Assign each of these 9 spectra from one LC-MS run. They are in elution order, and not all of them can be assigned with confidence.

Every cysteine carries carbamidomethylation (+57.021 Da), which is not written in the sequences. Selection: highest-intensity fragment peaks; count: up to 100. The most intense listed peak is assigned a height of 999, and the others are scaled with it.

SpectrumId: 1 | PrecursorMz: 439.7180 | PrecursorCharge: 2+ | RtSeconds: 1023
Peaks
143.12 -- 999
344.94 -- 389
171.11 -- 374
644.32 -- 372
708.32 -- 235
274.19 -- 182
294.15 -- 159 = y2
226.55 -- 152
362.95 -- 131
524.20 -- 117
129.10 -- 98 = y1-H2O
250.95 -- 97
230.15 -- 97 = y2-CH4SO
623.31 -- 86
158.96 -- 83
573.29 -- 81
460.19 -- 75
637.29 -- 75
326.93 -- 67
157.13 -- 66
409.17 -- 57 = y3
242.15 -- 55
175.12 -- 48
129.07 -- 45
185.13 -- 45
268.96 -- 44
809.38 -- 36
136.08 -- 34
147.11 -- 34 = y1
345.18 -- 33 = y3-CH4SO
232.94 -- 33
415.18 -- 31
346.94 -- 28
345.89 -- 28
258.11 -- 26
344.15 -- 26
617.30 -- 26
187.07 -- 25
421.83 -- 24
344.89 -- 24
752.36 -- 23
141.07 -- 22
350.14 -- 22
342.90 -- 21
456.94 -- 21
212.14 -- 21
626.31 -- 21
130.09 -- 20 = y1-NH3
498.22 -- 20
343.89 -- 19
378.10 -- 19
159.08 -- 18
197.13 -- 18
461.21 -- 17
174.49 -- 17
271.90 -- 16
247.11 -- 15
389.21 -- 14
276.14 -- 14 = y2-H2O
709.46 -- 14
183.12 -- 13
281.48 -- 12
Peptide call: QDLLDM(ox)K 0.30 or other 0.70
Probable co-eluting peptide: AGEYADVR, charge 2, m/z 440.71; its peaks: 129.07 -> b2, 175.12 -> y1, 258.11 -> b3, 274.19 -> y2, 389.21 -> y3, 623.31 -> y5, 809.38 -> y7

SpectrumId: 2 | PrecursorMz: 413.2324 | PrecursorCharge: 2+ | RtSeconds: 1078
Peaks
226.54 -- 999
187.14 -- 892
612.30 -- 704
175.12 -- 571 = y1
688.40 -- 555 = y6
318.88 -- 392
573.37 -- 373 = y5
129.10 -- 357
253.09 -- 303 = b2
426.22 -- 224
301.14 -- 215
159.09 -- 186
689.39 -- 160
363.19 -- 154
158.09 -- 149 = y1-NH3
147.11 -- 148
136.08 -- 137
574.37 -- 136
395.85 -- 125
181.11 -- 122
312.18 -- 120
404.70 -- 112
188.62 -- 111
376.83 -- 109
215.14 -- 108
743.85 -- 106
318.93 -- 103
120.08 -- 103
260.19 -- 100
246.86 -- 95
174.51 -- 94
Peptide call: HDLTLAR 0.55 or other 0.45

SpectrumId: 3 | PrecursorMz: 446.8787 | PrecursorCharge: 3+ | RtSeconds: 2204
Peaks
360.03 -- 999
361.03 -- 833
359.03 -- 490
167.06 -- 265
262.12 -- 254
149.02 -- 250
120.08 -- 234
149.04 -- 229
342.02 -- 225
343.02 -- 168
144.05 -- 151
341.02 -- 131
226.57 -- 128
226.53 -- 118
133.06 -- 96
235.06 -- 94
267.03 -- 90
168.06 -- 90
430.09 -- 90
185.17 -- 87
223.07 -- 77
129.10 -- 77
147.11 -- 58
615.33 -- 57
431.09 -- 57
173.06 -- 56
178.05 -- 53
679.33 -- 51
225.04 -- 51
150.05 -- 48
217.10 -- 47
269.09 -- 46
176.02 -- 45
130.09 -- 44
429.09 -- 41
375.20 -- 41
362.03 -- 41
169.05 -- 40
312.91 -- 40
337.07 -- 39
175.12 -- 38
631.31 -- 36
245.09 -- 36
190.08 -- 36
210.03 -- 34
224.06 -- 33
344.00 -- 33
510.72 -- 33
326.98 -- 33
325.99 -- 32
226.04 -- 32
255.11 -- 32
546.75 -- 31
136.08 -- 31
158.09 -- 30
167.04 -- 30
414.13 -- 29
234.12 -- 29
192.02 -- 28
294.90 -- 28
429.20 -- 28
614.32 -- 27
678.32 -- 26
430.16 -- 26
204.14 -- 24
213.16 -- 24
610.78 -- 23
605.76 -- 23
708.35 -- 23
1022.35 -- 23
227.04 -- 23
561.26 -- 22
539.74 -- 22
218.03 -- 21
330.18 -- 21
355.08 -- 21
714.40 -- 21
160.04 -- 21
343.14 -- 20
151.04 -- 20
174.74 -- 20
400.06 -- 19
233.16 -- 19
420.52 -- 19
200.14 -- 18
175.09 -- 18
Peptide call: no confident match

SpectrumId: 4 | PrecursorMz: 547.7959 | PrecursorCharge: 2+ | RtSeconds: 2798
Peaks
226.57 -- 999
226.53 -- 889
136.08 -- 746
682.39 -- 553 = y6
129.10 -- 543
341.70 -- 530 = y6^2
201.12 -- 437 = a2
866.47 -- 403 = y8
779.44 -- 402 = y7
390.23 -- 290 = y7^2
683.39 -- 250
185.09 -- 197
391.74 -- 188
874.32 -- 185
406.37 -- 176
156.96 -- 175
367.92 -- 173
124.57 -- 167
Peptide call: DISPPPELAR 0.90
Formula: C48H79N13O16
Theoretical neutral mass: 1093.5768 Da
Precursor mass error: +0.4 ppm
Explained intensity: 36%

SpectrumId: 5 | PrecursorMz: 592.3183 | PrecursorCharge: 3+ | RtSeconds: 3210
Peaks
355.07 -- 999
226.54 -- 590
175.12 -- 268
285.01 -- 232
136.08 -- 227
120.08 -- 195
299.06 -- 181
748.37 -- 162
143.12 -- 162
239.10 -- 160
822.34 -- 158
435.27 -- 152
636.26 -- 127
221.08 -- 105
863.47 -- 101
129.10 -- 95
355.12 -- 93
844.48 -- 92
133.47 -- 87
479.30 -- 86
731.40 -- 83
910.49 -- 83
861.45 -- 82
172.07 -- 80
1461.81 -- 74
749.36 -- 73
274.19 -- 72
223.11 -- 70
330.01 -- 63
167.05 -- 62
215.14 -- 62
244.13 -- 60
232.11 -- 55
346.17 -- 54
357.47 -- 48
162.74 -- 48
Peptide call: unknown

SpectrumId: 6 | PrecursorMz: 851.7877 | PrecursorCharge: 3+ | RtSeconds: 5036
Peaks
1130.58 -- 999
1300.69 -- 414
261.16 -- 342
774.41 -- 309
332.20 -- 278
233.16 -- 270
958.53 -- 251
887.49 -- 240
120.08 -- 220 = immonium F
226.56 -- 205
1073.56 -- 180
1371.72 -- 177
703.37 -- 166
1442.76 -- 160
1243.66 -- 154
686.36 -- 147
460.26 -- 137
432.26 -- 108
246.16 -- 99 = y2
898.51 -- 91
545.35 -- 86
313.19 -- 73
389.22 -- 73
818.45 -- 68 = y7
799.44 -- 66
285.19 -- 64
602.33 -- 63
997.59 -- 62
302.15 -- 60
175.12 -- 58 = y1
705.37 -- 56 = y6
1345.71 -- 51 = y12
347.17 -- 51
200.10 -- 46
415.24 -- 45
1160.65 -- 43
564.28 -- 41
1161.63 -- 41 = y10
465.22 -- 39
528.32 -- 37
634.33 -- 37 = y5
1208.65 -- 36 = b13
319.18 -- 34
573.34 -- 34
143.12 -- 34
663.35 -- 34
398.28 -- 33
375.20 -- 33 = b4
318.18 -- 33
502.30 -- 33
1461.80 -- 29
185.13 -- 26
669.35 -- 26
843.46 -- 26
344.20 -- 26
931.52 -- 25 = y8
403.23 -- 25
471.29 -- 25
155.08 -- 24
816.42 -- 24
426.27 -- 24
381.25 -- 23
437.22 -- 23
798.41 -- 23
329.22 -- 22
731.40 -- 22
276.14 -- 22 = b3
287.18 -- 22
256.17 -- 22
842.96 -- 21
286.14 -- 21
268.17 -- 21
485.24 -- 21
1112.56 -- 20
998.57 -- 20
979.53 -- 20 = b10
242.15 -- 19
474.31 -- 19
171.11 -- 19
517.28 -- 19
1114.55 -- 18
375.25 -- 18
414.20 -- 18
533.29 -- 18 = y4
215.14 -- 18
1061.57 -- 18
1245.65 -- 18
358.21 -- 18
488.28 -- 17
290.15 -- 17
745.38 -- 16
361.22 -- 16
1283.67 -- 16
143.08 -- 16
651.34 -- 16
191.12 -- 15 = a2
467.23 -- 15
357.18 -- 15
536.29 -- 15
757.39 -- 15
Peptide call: FAGVSHPGLIGTAPSTELLATWTAR 0.90
Formula: C116H181N31O34
Theoretical neutral mass: 2552.3387 Da
Precursor mass error: +1.0 ppm
Explained intensity: 11%
Probable co-eluting peptide: FLAAGIGDALATNLEAR, charge 2, m/z 851.96; its peaks: 261.16 -> b2, 332.20 -> b3, 403.23 -> b4, 460.26 -> b5, 488.28 -> y4, 573.34 -> b6, 602.33 -> y5, 703.37 -> y6, 745.38 -> b8, 774.41 -> y7, 816.42 -> b9, 887.49 -> y8, 958.53 -> y9, 1073.56 -> y10, 1130.58 -> y11, 1243.66 -> y12, 1300.69 -> y13, 1371.72 -> y14, 1442.76 -> y15

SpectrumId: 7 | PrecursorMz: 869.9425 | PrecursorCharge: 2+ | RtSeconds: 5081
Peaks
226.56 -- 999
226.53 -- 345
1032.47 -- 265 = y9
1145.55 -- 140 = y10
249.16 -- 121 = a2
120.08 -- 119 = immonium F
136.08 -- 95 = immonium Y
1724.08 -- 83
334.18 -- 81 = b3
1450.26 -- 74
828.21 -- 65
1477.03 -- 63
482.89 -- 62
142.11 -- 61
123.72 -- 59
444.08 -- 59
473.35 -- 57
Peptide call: YLGFLISINDENNAR 0.60 or other 0.40

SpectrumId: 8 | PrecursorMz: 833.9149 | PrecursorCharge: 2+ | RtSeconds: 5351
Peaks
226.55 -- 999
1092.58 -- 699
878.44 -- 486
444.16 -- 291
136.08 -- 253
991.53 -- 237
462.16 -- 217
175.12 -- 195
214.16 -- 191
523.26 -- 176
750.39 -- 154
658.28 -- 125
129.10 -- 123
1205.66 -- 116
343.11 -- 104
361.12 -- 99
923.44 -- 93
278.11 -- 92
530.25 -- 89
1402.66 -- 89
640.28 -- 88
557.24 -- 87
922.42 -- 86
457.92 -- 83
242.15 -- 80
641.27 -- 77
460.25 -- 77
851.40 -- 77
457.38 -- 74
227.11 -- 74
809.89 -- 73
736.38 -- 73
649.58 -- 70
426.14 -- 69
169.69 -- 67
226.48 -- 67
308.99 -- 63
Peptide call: not identified

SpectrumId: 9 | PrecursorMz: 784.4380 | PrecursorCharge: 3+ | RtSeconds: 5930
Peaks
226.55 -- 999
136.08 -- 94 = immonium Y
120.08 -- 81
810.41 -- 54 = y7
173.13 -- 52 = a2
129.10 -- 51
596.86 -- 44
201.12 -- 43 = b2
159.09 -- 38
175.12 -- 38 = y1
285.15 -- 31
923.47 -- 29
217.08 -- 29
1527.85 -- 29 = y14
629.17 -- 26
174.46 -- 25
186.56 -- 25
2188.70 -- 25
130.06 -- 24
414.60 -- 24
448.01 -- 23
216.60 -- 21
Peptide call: SIPSLVAGVTVGALYLYSANSIR 0.60 or other 0.40

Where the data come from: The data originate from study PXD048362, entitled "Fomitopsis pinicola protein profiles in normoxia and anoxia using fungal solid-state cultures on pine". The sample derives from Fomitopsis pinicola. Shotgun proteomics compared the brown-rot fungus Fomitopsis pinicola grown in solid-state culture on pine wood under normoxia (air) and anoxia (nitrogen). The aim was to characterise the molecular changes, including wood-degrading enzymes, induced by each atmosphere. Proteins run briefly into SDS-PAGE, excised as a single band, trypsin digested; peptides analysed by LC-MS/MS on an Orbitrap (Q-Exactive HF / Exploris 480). The proteins were cleaved with trypsin. Instrument | Orbitrap Exploris 480.